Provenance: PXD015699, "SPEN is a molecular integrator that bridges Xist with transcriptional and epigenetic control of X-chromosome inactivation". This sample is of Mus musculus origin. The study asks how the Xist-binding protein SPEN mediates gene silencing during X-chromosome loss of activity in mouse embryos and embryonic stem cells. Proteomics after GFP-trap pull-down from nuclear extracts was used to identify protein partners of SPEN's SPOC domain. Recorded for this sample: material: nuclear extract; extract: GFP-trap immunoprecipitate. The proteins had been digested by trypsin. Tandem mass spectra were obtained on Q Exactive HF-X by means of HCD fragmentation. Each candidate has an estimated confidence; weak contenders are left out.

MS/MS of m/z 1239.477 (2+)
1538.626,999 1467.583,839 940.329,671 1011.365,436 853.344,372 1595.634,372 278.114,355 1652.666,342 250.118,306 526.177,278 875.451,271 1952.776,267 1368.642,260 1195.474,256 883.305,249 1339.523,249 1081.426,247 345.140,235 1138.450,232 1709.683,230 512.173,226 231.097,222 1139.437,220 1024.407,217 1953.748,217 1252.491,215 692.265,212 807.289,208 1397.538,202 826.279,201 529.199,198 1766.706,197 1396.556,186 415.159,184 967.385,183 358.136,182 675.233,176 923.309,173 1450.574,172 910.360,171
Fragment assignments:
mz,ion
231.097,b2
250.118,int(NY-CO)
278.114,int(NY)
345.140,b3
358.136,int(NAGD)
526.177,y4
826.279,y8
853.344,b8
883.305,y9
910.360,b9
923.309,y10-NH3
940.329,y10
967.385,b10
1011.365,y11
1024.407,b11
1081.426,b12
1138.450,b13
1195.474,b14
1252.491,b15
1339.523,b16
1396.556,b17
1467.583,b18
1538.626,b19
1595.634,b20
1652.666,b21
1709.683,b22
1766.706,b23
1952.776,b25
Peptide matches:
  TENAGDQHGGGGGGGSGAAGGGGGENYDD (confident)
Modifications: none | Chemical formula: C94H136N34O46 | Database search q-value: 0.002 | Protein match: Heterogeneous nuclear ribonucleoprotein L (Hnrnpl, Q8R081) | Location: 63-91 | Organism: Mus musculus | Precursor neutral mass: 2476.939 Da | Stretches of unproven order: T1-E2, A4-H8, G24-E25, N26-D29